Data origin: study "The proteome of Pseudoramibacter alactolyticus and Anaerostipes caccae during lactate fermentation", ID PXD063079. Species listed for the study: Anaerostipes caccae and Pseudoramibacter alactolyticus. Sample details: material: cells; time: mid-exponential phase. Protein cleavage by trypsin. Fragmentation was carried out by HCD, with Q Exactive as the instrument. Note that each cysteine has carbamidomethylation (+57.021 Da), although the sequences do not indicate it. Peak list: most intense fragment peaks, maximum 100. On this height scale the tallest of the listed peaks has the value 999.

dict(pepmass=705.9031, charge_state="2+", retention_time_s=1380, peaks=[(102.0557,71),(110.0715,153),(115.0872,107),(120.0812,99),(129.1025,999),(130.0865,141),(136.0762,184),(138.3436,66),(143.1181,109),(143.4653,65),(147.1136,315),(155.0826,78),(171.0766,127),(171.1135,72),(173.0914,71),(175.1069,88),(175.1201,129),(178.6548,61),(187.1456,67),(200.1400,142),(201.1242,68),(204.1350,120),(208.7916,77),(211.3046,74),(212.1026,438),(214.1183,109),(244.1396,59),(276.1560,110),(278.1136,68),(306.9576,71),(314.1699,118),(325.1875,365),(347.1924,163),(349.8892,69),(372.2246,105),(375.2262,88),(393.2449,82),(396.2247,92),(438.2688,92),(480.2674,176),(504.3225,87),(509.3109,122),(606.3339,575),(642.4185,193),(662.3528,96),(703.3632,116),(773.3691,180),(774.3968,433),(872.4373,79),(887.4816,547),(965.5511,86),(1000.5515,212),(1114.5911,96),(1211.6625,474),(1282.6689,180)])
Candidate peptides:
1. KAPNIIAQEVAEK | near certain, 99%
Modifications: none; Molecular formula: C62H107N17O20; Monoisotopic mass: 1409.7878 Da; Precursor mass error: +2.7 ppm; Intensity explained: 56%; Cleavages seen: 10 of 12; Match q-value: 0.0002; Protein: Arginine--tRNA ligase (argS, B0MH50); Organism: Anaerostipes caccae
Fragment ions:
- immonium E, 102.0557
- y1-H2O, 129.1025
- y1-NH3, 130.0865
- y1, 147.1136
- b2, 200.1400
- y2, 276.1560
- internal PNI, 325.1875
- y3, 347.1924
- internal APNI, 396.2247
- internal PNII, 438.2688
- internal PNIIA, 509.3109
- y11++, 606.3339
- y6, 703.3632
- y7, 774.3968
- y8, 887.4816
- b9, 965.5511
- y9, 1000.5515
- y10, 1114.5911
- y11, 1211.6625